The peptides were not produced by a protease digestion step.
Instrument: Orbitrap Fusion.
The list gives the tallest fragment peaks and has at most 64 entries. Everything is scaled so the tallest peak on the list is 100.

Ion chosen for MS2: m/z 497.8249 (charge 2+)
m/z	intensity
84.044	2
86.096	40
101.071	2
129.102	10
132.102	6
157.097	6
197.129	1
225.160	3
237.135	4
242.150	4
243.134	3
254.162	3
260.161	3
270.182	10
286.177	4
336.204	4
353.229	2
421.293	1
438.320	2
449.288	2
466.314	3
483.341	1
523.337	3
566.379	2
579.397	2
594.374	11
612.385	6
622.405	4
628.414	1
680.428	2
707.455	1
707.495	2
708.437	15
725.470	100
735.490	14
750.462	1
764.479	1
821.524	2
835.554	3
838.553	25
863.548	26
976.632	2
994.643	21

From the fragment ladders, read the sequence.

Precursor m/z 497.8249 at 2+ works out to 993.635 Da neutral mass.

Take water plus a proton (19.018) as the start and read the y series from the C-terminus:
y1 132.102: +113.084 = L/I
y2 260.161: +128.059 = Q
y 628.414: +368.253 = an unread stretch
y 725.470: +97.056 = P
y 838.553: +113.083 = L/I
Step from the last y ion to MH+: 156.09 = a gap that may be R, or G + V (this step gives no order)

b ions in order from the N-terminus, measured from a proton (1.007):
b 157.097: +156.090 = a gap that may be R, or G + V (this step gives no order)
b 270.182: +113.085 = L/I
b 523.337: +253.155 = a gap that may be P + R (this step gives no order)
b 622.405: +99.068 = V
b 735.490: +113.085 = L/I
b 863.548: +128.058 = Q
Last b ion to whole peptide (MH+, less water): 113.08 = L/I

b 523.337 plus y 628.414 differs from the neutral mass plus two protons by 156.10 = R

That gives [gap 156.090]LPRVLQL; these steps do not settle the rest. I and L are not distinguished.

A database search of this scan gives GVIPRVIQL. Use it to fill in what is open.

GV weighs 156.090, for the gap of 156.090.
Peptide mass: 993.634 Da (calculated).

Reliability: high, 99%
Identified fragments: y1 +L = 132.10, y2 +Q = 260.16, y5 +RVI = 628.41, y6 +P = 725.47, y7 +I = 838.55, b2 +GV = 157.10, b3 +I = 270.18, b5 +PR = 523.34, b6 +V = 622.41, b7 +I = 735.49, b8 +Q = 863.55, y2-H2O = 242.15, y2-NH3 = 243.13, y6-NH3 = 708.44, y7-NH3 = 821.52, a2 = 129.10, a7 = 707.50, a8 = 835.55, prec = 994.64, int(PR) = 254.16, int(PRV) = 353.23, int(VIPR) = 466.31, int(PRVIQ) = 594.37, imm. Q-NH3 = 84.04, imm. L/I = 86.10, imm. Q = 101.07